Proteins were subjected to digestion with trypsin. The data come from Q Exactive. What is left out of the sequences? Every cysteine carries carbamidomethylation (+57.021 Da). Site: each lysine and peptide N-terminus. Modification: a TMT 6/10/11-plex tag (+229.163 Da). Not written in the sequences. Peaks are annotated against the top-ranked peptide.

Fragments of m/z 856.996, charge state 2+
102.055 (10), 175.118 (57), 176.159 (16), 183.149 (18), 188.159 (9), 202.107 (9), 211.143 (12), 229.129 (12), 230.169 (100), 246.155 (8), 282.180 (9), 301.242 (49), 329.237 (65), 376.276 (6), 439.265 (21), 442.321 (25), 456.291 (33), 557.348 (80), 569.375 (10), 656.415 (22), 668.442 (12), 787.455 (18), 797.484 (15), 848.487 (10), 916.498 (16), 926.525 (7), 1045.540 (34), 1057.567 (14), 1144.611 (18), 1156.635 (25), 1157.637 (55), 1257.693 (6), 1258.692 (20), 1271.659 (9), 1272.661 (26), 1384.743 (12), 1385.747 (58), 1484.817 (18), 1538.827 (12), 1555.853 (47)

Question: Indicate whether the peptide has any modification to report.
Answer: None.

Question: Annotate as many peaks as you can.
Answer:
imm E: 102.055
y1: 175.118
internal-IP-CO: 183.149
internal-IP: 211.143
y2-NH3: 229.129
whole tag: 230.169
y2: 246.155
internal-PIA: 282.180
a1: 301.242
b1: 329.237
y4-NH3: 439.265
b2: 442.321
y4: 456.291
b3: 557.348
y5: 569.375
b4: 656.415
y6: 668.442
b5: 787.455
y7: 797.484
b6: 916.498
y8: 926.525
b7: 1045.540
y9: 1057.567
b8: 1144.611
y10: 1156.635
b9: 1257.693
y11: 1271.659
y12: 1384.743

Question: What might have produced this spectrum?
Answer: VLDVMEEVIPIAR [0.99]

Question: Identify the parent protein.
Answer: polyribonucleotide nucleotidyltransferase (NEMVEDRAFT_v1g30443, A7RP27), residues 536 to 548.